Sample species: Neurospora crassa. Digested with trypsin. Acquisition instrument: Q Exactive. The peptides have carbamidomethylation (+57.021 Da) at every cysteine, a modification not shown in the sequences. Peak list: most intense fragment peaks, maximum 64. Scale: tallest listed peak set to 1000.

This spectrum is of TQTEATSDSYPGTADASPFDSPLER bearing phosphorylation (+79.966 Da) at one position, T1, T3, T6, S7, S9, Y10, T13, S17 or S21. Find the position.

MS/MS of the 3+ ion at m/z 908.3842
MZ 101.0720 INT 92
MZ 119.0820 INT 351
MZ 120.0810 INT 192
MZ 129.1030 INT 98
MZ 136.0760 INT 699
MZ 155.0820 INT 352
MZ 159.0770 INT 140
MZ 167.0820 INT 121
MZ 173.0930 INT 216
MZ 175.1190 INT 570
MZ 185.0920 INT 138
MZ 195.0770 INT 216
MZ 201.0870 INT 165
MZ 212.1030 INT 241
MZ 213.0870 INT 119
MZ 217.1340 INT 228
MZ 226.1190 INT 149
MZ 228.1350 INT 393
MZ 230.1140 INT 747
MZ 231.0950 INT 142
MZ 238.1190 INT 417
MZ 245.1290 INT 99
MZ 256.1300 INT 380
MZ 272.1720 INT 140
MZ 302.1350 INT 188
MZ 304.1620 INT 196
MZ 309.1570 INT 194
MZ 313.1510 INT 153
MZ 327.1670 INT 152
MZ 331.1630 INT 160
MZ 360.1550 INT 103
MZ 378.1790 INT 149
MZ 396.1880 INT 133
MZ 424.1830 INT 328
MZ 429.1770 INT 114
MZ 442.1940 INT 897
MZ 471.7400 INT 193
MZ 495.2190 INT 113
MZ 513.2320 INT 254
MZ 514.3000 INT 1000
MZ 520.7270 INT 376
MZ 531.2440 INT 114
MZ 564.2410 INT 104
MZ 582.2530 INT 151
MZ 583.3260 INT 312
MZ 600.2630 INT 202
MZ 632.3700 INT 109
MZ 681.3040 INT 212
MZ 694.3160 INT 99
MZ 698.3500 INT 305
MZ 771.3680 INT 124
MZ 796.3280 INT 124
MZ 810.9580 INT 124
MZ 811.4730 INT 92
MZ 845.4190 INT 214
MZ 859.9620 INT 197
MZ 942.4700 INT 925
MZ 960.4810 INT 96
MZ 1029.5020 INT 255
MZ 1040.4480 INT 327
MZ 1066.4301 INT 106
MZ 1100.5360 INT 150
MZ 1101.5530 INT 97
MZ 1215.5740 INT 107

Checked against y8^2+ at 520.7270, y5 at 681.3040 and y8 at 1040.4480: S21 fits, no fit for S17. Localization to S21 is in line with y8^2+ at 520.7270, y5 at 681.3040 and y8 at 1040.4480; localization to T13 is not. The ions y8^2+ at 520.7270, y5 at 681.3040 and y8 at 1040.4480 fit S21 and not Y10. S21 is the site: TQTEATSDSYPGTADASPFDS[Phospho]PLER.

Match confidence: 0.99
Interpreted peaks:
- y4, 514.3000
- y8-98, 942.4700
- b4-18, 442.1940
- b2, 230.1140
- Y immonium, 136.0760
- y1, 175.1190
- int PGT-18, 238.1190
- int PGT, 256.1300
- y8^2+, 520.7270
- int PG, 155.0820
- y8, 1040.4480
- y5-98, 583.3260
- y6-98, 698.3500
- y9-98, 1029.5020
- b5-18, 513.2320
- b2-18, 212.1030
- int PF-28, 217.1340
- int AT, 173.0930
- y7-98, 845.4190
- y5, 681.3040
- y2, 304.1620
- y8-98^2+, 471.7400
- F immonium, 120.0810
- int TEA, 302.1350
- int EA, 201.0870
- b3, 331.1630
- b3-18, 313.1510
- int PGTA, 327.1670
- y10-98, 1100.5360
- int GT, 159.0770
- int SP, 185.0920
- y6, 796.3280
- y15-98^2+, 771.3680
- int SP-18, 167.0820
- b2-17, 213.0870
- b5, 531.2440
- y11-98, 1215.5740
- b10-18, 1066.4301
- y9^2+, 564.2410
- int PFD, 360.1550
- int PF, 245.1290
- Q immonium, 101.0720